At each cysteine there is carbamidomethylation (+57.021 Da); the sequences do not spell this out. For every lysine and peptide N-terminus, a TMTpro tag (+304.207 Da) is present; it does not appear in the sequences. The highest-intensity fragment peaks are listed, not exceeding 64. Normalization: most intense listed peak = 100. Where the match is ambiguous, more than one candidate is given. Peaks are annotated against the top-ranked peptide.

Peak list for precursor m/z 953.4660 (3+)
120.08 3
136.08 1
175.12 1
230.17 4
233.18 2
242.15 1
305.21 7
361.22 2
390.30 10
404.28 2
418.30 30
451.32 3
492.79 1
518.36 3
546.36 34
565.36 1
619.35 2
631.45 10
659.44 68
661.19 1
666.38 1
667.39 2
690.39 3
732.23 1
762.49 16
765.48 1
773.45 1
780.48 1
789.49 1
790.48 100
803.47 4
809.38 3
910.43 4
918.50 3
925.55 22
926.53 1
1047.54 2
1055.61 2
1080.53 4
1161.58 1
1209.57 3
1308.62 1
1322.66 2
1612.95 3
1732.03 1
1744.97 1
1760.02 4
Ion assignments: 175.12 -> y1 +R; 361.22 -> y3 +SV; 809.38 -> y7; 910.43 -> y8 +T; 1080.53 -> y10 +GI; 1209.57 -> y11 +E; 1322.66 -> y12 +L; 619.35 -> b2 +WQ; 690.39 -> b3 +A; 803.47 -> b4 +L; 918.50 -> b5 +D; 1047.54 -> b6 +E; 1161.58 -> b7 +N; 1308.62 -> b8 +M(+15.99); 120.08 -> imm F; 305.21 -> intact tag
Proposed peptide: WQALDENM(+15.99)DLLEGITGFEDSVR (probable)
Modifications: oxidation on M8
Elemental formula: C118[13C]7H193N29[15N]2O43S
Monoisotopic mass: 2857.3765 Da
Mass error: -0.1 ppm
Intensity explained: 12%
Bonds covered: 14 of 21
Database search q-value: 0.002
Organism: Rattus norvegicus
Measured neutral mass: 2857.376 Da
Cleavage: one end was not made by the enzyme
Order taken from the database: W1-Q2, D9-L10, G13-I14, G16-D19, S20-V21

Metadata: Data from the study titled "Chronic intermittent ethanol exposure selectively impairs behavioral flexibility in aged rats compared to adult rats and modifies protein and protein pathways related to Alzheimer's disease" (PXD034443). This one is from Rattus norvegicus. The sample: material: hippocampus; time: young adult (8 weeks old at start); tmt mix: ethanol gavage and water gavage rats; fraction: 17. Protein cleavage by trypsin. Analysis was carried out on Q Exactive HF.